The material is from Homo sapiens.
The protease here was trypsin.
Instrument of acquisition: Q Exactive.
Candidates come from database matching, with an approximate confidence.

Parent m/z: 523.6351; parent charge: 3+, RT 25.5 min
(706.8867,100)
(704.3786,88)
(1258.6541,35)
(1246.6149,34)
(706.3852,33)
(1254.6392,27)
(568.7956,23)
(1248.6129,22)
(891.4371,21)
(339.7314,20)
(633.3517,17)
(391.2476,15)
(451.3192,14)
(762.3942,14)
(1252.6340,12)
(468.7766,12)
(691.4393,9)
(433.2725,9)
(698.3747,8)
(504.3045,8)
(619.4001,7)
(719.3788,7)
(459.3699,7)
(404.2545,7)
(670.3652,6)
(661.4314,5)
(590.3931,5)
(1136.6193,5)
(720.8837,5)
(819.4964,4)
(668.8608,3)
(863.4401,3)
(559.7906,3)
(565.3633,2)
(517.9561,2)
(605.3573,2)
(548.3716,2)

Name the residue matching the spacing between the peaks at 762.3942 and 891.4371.
Difference 129.0429, in line with glutamate (E) (residue mass 129.0426).

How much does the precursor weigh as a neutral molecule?
1567.883 Da, the result of (m/z minus 1.00728) times 3.

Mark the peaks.
451.32 is y1; 339.73 is y3^2+; 404.25 is y4^2+; 468.78 is y5^2+; 1136.62 is y7; 433.27 is b1; 504.30 is b2; 633.35 is b3; 762.39 is b4; 891.44 is b5; 559.79 is b7^2+; 590.39 is y2-NH3; 661.43 is y3-NH3; 605.36 is a3; 863.44 is a5; 517.96 is p-NH3^3+

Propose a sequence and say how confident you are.
[TMTpro]-QAEEEARK[TMTpro]
Match confidence: confident

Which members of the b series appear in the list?
b1, b2, b3, b4, b5 and b7.

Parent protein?
Nexilin (NEXN, Q0ZGT2), residues 265 to 272.

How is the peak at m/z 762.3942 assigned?
The peak at m/z 762.3942 is b4: the first 4 residues (QAEE), charge 1+.